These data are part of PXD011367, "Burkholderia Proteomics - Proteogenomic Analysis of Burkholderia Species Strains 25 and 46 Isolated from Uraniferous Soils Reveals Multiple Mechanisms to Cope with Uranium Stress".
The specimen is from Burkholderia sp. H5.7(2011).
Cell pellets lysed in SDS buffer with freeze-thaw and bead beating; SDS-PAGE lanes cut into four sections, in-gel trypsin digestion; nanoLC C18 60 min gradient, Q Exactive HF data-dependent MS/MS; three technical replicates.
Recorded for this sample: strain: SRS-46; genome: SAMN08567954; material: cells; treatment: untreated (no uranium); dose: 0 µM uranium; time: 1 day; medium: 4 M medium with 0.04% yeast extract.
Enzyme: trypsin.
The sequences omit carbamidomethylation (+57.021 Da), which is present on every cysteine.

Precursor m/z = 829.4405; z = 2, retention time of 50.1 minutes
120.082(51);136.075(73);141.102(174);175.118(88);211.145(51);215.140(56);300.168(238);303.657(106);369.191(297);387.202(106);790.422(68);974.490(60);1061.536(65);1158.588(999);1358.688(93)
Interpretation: LWSLPAAETIVAACR
Confidence: 0.90
Chemical formula: C74H120N20O21S
Calculated monoisotopic mass: 1656.8658 Da
Precursor mass error: +0.4 ppm
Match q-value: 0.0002
Precursor neutral mass: 1656.866 Da
Stretches of unproven order: L1-W2, A6-E8, T9-C14
Ion assignments:
  175.12 y1
  211.15 int. LP
  215.14 int. TI
  300.17 b2
  369.19 b3-18
  387.20 b3
  790.42 y7
  1061.54 y10
  1158.59 y11
  1358.69 y13